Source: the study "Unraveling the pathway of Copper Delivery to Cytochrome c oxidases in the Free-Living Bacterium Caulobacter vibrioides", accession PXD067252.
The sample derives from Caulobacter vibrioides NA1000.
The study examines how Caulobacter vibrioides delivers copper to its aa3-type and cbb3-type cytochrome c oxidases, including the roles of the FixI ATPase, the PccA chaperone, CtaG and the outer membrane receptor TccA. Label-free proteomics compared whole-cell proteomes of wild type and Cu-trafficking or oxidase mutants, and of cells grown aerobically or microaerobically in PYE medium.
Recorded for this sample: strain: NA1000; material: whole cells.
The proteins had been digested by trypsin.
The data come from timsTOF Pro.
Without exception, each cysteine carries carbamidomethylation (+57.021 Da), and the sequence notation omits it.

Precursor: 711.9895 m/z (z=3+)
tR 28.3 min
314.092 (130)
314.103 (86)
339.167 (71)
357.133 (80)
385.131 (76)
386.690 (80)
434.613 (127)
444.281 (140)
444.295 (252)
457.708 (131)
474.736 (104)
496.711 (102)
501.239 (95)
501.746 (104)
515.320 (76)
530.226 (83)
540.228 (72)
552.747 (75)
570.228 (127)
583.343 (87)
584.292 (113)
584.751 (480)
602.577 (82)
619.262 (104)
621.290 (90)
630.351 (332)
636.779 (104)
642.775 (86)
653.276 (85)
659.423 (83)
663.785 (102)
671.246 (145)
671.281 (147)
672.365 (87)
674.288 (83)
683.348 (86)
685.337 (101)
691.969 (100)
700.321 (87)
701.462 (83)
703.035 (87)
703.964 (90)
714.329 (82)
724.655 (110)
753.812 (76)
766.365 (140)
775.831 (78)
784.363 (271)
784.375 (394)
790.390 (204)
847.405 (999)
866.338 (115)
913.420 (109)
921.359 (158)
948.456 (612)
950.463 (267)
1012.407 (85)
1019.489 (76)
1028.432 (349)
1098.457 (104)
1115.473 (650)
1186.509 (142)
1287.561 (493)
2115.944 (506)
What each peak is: 386.69 is y7-H2O++, 444.30 is y4, 474.74 is y9++, 501.24 is y10-H2O++, 501.75 is y10-NH3++, 515.32 is y5, 570.23 is b5, 584.75 is b11-H2O++, 630.35 is y6, 653.28 is b6-H2O, 663.79 is b13-H2O++, 671.28 is b6, 766.37 is b7-H2O, 784.36 is b7, 790.39 is y7, 847.41 is y8, 913.42 is b8, 948.46 is y9, 1019.49 is y10, 1028.43 is b9, 1115.47 is b10, 1186.51 is b11, 1287.56 is b12
Leading candidate: HVM[Oxidation]ADTLEDSATGCDAGIVR [high]
Formula: C85H140N26O34S2; Calculated mass: 2132.9467 Da; Matched intensity: 55%; Bonds covered: 12 of 19; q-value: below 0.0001; Source protein: Phosphoribosylformylglycinamidine synthase subunit PurL (purL, Q9A5F0); Protein positions: 429-448